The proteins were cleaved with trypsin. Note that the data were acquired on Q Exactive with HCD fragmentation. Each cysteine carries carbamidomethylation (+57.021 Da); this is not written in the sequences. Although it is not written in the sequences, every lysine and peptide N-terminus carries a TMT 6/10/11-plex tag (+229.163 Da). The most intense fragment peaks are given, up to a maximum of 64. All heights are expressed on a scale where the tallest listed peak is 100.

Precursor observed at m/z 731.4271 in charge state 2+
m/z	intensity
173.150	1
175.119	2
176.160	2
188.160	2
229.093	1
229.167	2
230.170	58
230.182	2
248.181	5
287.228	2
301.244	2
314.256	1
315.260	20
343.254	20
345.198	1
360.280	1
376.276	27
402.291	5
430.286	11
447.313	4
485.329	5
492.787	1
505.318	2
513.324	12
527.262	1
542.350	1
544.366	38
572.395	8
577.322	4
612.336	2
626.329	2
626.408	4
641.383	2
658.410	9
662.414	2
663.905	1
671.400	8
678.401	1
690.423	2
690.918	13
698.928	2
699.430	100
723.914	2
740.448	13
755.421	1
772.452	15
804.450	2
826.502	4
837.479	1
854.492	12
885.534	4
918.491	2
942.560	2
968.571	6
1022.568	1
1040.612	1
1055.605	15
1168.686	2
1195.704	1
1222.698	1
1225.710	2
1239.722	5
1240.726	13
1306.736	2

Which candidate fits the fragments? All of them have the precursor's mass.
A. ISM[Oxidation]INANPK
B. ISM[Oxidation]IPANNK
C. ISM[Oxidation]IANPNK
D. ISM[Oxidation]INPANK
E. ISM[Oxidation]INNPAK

E, i.e. ISM[Oxidation]INNPAK. Matched b and y ions: 8 for A, 6 for B, 6 for C, 8 for D and 11 for E.

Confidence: near certain
Peak labels: 230.170 cleaved tag; 315.260 a1; 343.254 b1; 376.276 y1; 402.291 a2; 430.286 b2; 447.313 y2; 513.324 b3-CH4SO; 544.366 y3; 577.322 b3; 626.408 b4-CH4SO; 641.383 y4-NH3; 658.410 y4; 699.430 precursor-CH4SO++; 740.448 b5-CH4SO; 755.421 y5-NH3; 772.452 y5; 804.450 b5; 854.492 b6-CH4SO; 885.534 y6; 918.491 b6; 968.571 y7-CH4SO; 1055.605 y8-CH4SO